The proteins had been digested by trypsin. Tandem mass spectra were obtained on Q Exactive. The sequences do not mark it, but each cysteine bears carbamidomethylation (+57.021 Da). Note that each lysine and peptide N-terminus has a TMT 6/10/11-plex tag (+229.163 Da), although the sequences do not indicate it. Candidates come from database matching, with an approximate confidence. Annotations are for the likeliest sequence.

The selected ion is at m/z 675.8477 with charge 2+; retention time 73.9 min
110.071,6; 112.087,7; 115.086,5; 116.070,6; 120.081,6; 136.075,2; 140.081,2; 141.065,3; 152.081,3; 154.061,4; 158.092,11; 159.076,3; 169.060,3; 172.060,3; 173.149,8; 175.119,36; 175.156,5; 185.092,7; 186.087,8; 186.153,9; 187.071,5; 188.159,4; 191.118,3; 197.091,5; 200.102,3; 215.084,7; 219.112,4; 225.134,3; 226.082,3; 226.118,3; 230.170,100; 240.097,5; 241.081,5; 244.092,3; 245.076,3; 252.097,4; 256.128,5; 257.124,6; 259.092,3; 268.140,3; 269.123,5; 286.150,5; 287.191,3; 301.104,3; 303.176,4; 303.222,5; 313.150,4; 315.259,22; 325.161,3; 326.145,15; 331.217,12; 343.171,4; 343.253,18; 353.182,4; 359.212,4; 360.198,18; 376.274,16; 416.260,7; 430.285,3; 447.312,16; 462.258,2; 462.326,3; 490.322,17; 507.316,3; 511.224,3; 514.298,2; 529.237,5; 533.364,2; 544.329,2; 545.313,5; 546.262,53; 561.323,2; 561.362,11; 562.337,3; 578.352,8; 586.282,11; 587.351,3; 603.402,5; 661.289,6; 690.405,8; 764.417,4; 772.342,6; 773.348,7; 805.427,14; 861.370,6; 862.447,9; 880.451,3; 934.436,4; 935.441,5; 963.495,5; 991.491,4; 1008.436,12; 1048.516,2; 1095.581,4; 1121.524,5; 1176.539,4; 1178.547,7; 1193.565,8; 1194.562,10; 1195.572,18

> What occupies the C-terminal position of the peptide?
R, that is, arginine.

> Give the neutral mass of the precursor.
1349.681 Da, where the mass equals 2 times (m/z − 1.00728).

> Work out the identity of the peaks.
y1 at 175.119; y2 at 303.176; y3 at 360.198; y5 at 546.262; y6 at 661.289; y8 at 861.370; y9 at 1008.436; b1 at 343.253; b2 at 490.322; b3 at 561.362; b4 at 690.405; b5 at 805.427; b6 at 862.447; b7 at 991.491; b8 at 1048.516; y1-NH3 at 158.092; y2-NH3 at 286.150; y3-NH3 at 343.171; y5-NH3 at 529.237; a1 at 315.259; a2 at 462.326; a3 at 533.364; a7 at 963.495; internal-GEG-H2O at 226.082; internal-GEG at 244.092; imm(R-NH3) at 112.087; imm(F) at 120.081; intact tag at 230.170

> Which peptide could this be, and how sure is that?
IFAQ(+0.98)DGEGQR
Confidence in the match: 0.99